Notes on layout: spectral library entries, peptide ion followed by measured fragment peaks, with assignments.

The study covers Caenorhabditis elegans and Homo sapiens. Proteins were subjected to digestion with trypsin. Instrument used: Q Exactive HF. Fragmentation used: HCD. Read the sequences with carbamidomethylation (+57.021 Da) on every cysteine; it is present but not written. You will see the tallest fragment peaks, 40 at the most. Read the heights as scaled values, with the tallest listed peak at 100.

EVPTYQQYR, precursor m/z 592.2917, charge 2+
(84.045, 35) Imm-E-H2O
(84.081, 46)
(86.097, 90)
(87.056, 19)
(101.072, 29) Imm-Q
(102.055, 41) a1
(110.072, 34)
(120.081, 77)
(129.066, 20)
(129.102, 74)
(130.086, 30)
(136.076, 58) Imm-Y
(143.082, 22)
(147.113, 53)
(155.082, 24)
(169.098, 25)
(169.134, 49)
(171.113, 45)
(173.093, 33)
(175.119, 49) y1
(181.098, 18)
(183.077, 21)
(183.113, 35)
(186.124, 19)
(197.129, 45)
(199.108, 35)
(201.088, 18)
(201.123, 100) a2
(226.119, 37)
(240.134, 17)
(246.156, 33)
(283.176, 19)
(397.136, 28)
(478.237, 54) y7(2+)
(546.304, 17)
(594.300, 25) y4
(757.365, 59) y5
(858.413, 54) y6
(955.463, 56) y7
(1041.557, 18)
Certainty: secure, 99%

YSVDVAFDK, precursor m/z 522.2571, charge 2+
(84.045, 8)
(84.082, 12) Imm-K-NH3
(86.097, 60)
(87.056, 5)
(101.072, 5)
(102.056, 9)
(110.072, 20)
(120.081, 27) Imm-F
(129.103, 17) y1-H2O
(130.087, 10) y1-NH3
(136.076, 100) Imm-Y
(147.113, 22) y1
(159.113, 7) int SV-CO
(169.134, 6)
(171.149, 6)
(175.119, 14)
(178.086, 9)
(185.165, 8)
(187.108, 8) int SV
(187.145, 6)
(195.090, 5)
(197.129, 6)
(201.123, 6)
(215.103, 7) int VD
(223.108, 27) a2
(233.092, 5) b2-H2O
(244.130, 5) y2-H2O
(251.102, 13) b2
(262.140, 23) y2
(286.140, 8) int DVA
(288.203, 10)
(294.183, 6)
(409.209, 16) y3
(480.245, 12) y4
(553.322, 18)
(579.315, 5) y5
(694.342, 8) y6
(793.415, 6) y7
(815.374, 5)
(880.442, 5) y8
Certainty: secure, 99%